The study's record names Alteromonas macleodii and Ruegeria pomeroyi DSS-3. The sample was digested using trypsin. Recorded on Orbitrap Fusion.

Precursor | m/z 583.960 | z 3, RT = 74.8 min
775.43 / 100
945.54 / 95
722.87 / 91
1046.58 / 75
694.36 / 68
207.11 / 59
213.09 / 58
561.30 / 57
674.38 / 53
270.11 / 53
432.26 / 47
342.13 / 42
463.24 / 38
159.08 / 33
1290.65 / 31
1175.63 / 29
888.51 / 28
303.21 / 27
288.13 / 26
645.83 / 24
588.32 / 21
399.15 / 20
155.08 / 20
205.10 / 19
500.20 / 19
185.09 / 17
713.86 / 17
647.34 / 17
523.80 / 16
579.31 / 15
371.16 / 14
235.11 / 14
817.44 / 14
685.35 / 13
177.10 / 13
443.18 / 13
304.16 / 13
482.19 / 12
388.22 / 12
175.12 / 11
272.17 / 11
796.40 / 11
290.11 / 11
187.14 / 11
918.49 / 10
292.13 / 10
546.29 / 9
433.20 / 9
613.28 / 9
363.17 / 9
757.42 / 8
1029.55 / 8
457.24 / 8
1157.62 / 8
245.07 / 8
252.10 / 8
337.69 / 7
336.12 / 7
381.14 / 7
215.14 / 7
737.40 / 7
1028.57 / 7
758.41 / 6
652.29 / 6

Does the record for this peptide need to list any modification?
No, there is none to report.

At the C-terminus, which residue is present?
Residue: lysine (K).

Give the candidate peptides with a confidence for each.
1) ASFGPDETGLTLEERK (99%)

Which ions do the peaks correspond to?
y2	303.21
y3	432.26
y4	561.30
y5	674.38
y5^2+	337.69
y6	775.43
y6^2+	388.22
y7	888.51
y8	945.54
y9	1046.58
y9^2+	523.80
y10	1175.63
y10^2+	588.32
y11	1290.65
y11^2+	645.83
y12^2+	694.36
y13^2+	722.87
y14^2+	796.40
b2	159.08
b4	363.17
y6-H2O	757.42
y9-H2O	1028.57
y9-NH3	1029.55
y10-H2O	1157.62
y10-H2O^2+	579.31
y12-H2O^2+	685.35
y13-H2O^2+	713.86
b3-H2O	288.13
internal-GP	155.08
internal-FG-CO	177.10
internal-PD-CO	185.09
internal-LT-CO	187.14
internal-FG	205.10
internal-SF-CO	207.11
internal-PD	213.09
internal-LT	215.14
internal-SF	235.11
internal-DE	245.07
internal-GPD	270.11
internal-SFG	292.13
internal-PDE	342.13
internal-GPDE	399.15
internal-PDET	443.18
internal-PDETG	500.20
internal-PDETGL	613.28

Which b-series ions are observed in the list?
b2 and b4.

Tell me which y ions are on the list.
y2, y3, y4, y5, y6, y7, y8, y9, y10, y11, y12, y13 and y14.

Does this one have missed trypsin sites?
No cut occurred after R15, so the count is 1.